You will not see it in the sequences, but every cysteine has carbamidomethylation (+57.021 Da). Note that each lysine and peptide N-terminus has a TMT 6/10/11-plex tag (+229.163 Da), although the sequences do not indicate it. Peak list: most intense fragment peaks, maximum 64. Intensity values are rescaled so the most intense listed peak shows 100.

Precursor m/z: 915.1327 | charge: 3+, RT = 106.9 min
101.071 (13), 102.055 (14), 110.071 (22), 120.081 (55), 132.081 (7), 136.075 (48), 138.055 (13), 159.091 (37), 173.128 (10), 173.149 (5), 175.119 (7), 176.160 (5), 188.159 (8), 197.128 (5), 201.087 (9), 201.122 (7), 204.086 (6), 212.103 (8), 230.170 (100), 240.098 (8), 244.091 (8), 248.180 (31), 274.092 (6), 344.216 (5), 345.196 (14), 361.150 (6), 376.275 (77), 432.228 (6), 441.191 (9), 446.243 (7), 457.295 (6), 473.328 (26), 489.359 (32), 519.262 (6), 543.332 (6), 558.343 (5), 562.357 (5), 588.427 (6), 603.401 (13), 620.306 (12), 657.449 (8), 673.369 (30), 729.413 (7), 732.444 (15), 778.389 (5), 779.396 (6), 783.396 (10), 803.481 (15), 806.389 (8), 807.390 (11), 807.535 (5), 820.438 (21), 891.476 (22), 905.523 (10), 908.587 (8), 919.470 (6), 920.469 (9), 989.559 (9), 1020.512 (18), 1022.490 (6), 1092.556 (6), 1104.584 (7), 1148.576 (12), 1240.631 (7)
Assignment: NLTDFAEQYSIQDWAENLK (90%)
Modifications: only the fixed ones
Chemical formula: C118[13C]8H189N27[15N]2O39
Monoisotopic mass: 2742.3907 Da
Precursor mass error: -5.2 ppm
Share of listed intensity explained: 63%
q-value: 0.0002
Organism: Bos taurus
Order not fixed by the main ion series: Y9-Q12
Labelled peaks: y1 = 376.275 | y2 = 489.359 | y3 = 603.401 | y4 = 732.444 | y5 = 803.481 | y6 = 989.559 | y7 = 1104.584 | b1 = 344.216 | b2 = 457.295 | b3 = 558.343 | b4 = 673.369 | b5 = 820.438 | b6 = 891.476 | b7 = 1020.512 | b8 = 1148.576 | internal-SI-CO = 173.128 | internal-AE = 201.087 | internal-SI = 201.122 | internal-QD = 244.091 | immonium Q = 101.071 | immonium E = 102.055 | immonium F = 120.081 | immonium Y = 136.075 | immonium W = 159.091 | intact tag = 230.170

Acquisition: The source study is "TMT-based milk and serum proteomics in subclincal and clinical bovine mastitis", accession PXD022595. Taxonomy: Bos taurus. Naturally occurring bovine mastitis was studied by quantifying milk and serum proteome changes in healthy cows, cows with subclinical mastitis and cows with clinical mastitis. Samples from individual cows were TMT sixplex labelled together with a pooled internal standard and analysed by shotgun LC-MS/MS; these runs are the serum sets. Recorded for this sample: material: serum. Cleavage enzyme: trypsin. For these measurements the instrument was Q Exactive.